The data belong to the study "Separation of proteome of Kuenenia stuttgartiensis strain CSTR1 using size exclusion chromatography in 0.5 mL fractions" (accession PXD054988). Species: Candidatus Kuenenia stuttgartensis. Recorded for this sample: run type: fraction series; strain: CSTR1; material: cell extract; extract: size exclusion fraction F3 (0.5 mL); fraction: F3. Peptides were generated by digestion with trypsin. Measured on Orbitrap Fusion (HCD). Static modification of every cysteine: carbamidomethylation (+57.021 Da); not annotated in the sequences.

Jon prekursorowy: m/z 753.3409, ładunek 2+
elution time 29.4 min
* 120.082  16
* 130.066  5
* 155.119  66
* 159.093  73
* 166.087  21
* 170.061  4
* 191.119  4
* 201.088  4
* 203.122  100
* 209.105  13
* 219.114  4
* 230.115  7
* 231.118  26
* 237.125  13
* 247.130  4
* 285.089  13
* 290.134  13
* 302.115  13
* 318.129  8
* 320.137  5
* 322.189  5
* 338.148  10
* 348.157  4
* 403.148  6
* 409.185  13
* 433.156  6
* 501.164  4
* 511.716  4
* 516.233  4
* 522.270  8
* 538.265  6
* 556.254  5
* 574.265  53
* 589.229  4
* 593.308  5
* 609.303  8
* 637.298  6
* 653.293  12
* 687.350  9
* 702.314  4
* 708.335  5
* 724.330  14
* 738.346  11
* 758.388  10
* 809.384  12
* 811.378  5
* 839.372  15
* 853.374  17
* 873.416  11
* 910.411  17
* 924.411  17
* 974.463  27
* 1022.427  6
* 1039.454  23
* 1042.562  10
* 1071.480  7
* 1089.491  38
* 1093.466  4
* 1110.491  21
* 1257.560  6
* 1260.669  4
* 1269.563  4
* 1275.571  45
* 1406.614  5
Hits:
  VMWDTDAIHAEAF (0.99)
Formula: C68H96N16O21S; Intensity explained: 62%; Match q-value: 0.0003; Observed mass: 1504.667 Da; Cleavage: one end was not made by the enzyme
Marked peaks: a(2) at 203.122, immonium W at 159.093, y(5) at 574.265, y(11) at 1275.571, y(10) at 1089.491, y(9) at 974.463, b(2) at 231.118, y(1) at 166.087, immonium F at 120.082, int(WD) at 302.115, y(2) at 237.125, int(MW-CO) at 290.134, int(HA) at 209.105, int(HAEA) at 409.185, y(8) at 873.416, y(7) at 758.388, int(HAE) at 338.148, y(6) at 687.350, int(MW) at 318.129, y(10)-H2O at 1071.480, int(MWD) at 433.156, y(11)-H2O at 1257.560, int(DTDA) at 403.148, y(5)-H2O at 556.254, int(AIH) at 322.189, y(12) at 1406.614, int(HAE-H2O) at 320.137, b(11) at 1269.563, y(3)-H2O at 348.157, int(AE) at 201.088, y(2)-H2O at 219.114